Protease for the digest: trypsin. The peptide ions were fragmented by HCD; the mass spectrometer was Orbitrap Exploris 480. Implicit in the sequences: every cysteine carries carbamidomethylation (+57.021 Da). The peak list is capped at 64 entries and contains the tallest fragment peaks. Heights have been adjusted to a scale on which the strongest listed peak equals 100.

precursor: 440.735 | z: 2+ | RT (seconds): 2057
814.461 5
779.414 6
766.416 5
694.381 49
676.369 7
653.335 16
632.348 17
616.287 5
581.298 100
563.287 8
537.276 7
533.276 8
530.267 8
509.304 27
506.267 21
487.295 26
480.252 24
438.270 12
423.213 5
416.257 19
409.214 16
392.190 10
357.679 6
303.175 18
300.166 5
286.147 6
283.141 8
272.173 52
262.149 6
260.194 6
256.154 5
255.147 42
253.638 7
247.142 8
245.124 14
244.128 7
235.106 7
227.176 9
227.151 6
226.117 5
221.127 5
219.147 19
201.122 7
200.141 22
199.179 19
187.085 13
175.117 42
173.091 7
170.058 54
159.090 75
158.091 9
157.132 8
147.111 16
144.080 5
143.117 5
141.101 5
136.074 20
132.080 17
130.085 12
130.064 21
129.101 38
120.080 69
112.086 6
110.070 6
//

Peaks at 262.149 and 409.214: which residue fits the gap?
A gap of 147.065 fits phenylalanine (F), residue mass 147.068.

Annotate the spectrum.
175.117: y(1) +R
262.149: y(2) +S
409.214: y(3) +F
480.252: y(4) +A
581.298: y(5) +T
694.381: y(6) +L
300.166: b(2) +WL
158.091: y(1)-NH3
245.124: y(2)-NH3
392.190: y(3)-NH3
563.287: y(5)-H2O
676.369: y(6)-H2O
272.173: a(2)
173.091: internal TA
235.106: internal FS
112.086: imm. R-NH3
120.080: imm. F
159.090: imm. W

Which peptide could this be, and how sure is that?
WLTAFSR (98%)

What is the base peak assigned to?
That's y(5) at m/z 581.298, in other words the last 5 residues (TAFSR), charge 1+.

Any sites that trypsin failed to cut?
None.